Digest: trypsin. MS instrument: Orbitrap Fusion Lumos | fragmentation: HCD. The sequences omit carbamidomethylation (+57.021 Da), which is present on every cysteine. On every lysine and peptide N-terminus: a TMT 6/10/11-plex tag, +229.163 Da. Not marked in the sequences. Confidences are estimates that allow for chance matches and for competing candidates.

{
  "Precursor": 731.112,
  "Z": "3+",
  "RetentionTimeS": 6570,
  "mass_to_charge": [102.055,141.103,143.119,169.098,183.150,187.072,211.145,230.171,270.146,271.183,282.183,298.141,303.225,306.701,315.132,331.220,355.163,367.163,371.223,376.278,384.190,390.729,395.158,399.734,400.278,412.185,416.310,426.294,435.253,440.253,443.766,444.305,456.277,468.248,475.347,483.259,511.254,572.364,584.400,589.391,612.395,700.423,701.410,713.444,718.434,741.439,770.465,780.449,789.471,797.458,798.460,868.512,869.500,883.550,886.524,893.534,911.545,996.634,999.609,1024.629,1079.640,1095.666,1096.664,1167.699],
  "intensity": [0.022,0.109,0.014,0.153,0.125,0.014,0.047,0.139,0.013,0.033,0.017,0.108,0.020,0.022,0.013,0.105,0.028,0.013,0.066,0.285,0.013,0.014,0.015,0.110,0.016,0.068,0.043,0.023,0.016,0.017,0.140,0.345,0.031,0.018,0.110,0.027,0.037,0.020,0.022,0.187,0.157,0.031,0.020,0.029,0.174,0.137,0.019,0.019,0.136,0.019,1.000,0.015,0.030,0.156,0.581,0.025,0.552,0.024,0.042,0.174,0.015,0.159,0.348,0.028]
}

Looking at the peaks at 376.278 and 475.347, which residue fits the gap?
The gap equals 99.069 and corresponds to valine (V), which has a residue mass of 99.068.

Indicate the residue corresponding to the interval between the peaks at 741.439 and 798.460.
Subtraction gives 57.021, which matches the residue mass of glycine (G) (57.021).

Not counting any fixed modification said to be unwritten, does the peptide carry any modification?
No, none to report.

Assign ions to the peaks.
[(102.055, "Imm-E"), (141.103, "internal-PA-CO"), (169.098, "internal-PA"), (183.150, "internal-LP-CO"), (187.072, "internal-EG"), (211.145, "internal-LP"), (230.171, "cleaved tag"), (282.183, "internal-LPA"), (298.141, "internal-PAE"), (303.225, "a1"), (315.132, "internal-AEN"), (331.220, "b1"), (355.163, "internal-PAEG"), (376.278, "y1"), (412.185, "internal-PAEN"), (416.310, "a2"), (426.294, "b2-H2O"), (435.253, "y6-NH3 2+"), (443.766, "y6 2+"), (444.305, "b2"), (468.248, "internal-PAEGL"), (475.347, "y2"), (511.254, "internal-PAENV"), (572.364, "y3-NH3"), (584.400, "a4"), (589.391, "y3"), (612.395, "b4"), (700.423, "y4-H2O"), (701.410, "y4-NH3"), (713.444, "a5"), (718.434, "y4"), (741.439, "b5"), (770.465, "a6"), (780.449, "b6-H2O"), (789.471, "y5"), (798.460, "b6"), (868.512, "y6-H2O"), (869.500, "y6-NH3"), (883.550, "a7"), (886.524, "y6"), (893.534, "b7-H2O"), (911.545, "b7"), (996.634, "a8"), (999.609, "y7"), (1024.629, "b8"), (1079.640, "y8-NH3"), (1095.666, "b9"), (1096.664, "y8"), (1167.699, "y9")]

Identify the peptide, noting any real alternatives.
TLPAEGLLAPLPAENVK
Conf.: 99%

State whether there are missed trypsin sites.
No missed sites.

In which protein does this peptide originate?
Peptidoglycan-binding LysM (Dhaf_2273, B8FSU3), residues 478 to 494.

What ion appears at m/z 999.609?
It is y7 at m/z 999.609: the last 7 residues (LPAENVK), charge 1+.